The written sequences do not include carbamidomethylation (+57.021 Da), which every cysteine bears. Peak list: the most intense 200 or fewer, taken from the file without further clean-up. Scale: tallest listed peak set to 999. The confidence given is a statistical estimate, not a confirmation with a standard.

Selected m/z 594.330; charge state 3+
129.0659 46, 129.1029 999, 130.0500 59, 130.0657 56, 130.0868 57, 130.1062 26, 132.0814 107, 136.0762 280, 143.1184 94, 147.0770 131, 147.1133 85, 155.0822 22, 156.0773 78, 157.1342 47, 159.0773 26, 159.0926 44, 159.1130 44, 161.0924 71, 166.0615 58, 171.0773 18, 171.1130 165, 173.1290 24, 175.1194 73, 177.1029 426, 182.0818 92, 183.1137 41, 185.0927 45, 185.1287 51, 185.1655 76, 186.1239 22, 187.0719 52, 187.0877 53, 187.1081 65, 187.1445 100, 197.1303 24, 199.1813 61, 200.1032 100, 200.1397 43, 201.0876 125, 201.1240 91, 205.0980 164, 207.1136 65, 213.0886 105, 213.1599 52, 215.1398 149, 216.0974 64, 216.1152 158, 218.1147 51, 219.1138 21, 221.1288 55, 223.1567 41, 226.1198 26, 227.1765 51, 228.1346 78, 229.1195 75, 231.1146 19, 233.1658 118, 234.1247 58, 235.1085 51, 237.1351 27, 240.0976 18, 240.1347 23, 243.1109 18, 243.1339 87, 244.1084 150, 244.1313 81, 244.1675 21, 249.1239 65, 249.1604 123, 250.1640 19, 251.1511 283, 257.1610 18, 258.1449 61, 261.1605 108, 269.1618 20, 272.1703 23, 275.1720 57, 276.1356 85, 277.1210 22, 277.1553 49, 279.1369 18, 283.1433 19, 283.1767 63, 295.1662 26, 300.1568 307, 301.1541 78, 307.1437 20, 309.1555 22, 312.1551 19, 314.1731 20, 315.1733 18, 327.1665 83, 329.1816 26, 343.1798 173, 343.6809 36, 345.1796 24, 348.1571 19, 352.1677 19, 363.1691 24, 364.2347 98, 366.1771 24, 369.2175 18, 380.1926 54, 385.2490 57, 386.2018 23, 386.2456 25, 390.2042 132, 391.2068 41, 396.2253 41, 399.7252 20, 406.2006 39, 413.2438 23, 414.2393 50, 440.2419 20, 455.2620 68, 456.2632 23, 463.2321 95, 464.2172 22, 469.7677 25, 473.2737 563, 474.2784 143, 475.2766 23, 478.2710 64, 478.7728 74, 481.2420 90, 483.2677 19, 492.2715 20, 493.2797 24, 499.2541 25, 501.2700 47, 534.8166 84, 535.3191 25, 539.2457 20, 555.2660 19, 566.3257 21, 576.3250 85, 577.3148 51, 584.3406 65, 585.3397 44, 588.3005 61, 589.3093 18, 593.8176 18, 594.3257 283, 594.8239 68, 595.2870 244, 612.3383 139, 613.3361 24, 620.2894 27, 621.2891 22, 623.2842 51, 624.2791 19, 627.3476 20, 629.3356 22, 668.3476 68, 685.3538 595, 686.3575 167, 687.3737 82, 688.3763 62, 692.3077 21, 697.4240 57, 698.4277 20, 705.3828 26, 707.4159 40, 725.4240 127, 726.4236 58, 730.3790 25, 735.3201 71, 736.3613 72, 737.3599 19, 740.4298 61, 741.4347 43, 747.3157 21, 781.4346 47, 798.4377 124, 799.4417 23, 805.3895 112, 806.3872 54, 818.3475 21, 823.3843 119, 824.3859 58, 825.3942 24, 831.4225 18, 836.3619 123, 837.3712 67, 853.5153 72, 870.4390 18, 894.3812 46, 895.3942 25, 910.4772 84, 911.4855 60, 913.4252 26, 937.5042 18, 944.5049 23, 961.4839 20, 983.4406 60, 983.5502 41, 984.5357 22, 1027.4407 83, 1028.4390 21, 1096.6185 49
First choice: GWKPGKDTIIPDPTQK [90%]
Modified residues: none | Matched intensity: 32% | Backbone bonds with an ion: 8 of 15 | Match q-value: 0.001 | Cleavage: one end was not made by the enzyme
Assigned peaks: 129.1029 y1-H2O; 130.0868 y1-NH3; 147.1133 y1; 159.0926 W immonium; 216.1152 a2; 228.1346 y4-H2O²⁺; 244.1084 b2; 257.1610 y2-H2O; 258.1449 y2-NH3; 275.1720 y2; 283.1767 int. KPG; 301.1541 int. GKD; 309.1555 int. PTQ-H2O; 327.1665 int. PTQ; 343.1798 y6²⁺; 343.6809 y6²⁺ 13C; 345.1796 int. KDT; 399.7252 y7²⁺; 455.2620 y4-H2O; 456.2632 y4-H2O 13C; 473.2737 y4; 474.2784 y4 13C; 483.2677 b9-H2O²⁺; 492.2715 b9²⁺; 499.2541 int. PGKDT; 539.2457 int. PDPTQ; 588.3005 y5; 589.3093 y5 13C; 594.3257 precursor³⁺; 612.3383 int. PGKDTI; 613.3361 int. PGKDTI 13C; 685.3538 y6; 686.3575 y6 13C; 705.3828 y13²⁺; 798.4377 y7; 799.4417 y7 13C; 1096.6185 b10

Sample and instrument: The material is from Nematostella vectensis. The sample: material: whole polyps (3 females pooled); strain: North Carolina population; treatment: control (20 °C, normal conditions). Digestion protease: trypsin. Mass spectrometer Q Exactive, fragmentation HCD.